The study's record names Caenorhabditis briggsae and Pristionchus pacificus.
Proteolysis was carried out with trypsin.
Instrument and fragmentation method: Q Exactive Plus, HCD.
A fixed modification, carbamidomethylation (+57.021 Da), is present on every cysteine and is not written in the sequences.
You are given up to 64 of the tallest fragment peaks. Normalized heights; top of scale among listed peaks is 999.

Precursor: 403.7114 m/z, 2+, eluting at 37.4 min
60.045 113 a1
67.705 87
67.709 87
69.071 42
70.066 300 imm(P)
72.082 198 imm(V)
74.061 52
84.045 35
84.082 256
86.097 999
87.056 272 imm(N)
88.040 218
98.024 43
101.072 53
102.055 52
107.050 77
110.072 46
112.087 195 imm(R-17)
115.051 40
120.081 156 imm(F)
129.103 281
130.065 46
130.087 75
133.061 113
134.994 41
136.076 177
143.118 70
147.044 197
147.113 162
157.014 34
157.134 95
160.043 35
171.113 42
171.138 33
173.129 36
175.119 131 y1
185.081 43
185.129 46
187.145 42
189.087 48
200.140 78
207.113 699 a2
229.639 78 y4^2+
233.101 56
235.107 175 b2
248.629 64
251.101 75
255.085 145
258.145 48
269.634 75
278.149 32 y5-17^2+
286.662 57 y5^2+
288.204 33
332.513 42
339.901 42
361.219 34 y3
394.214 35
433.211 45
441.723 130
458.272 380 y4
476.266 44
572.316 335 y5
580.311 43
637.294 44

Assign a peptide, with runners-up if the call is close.
  SFNPVSR (0.90)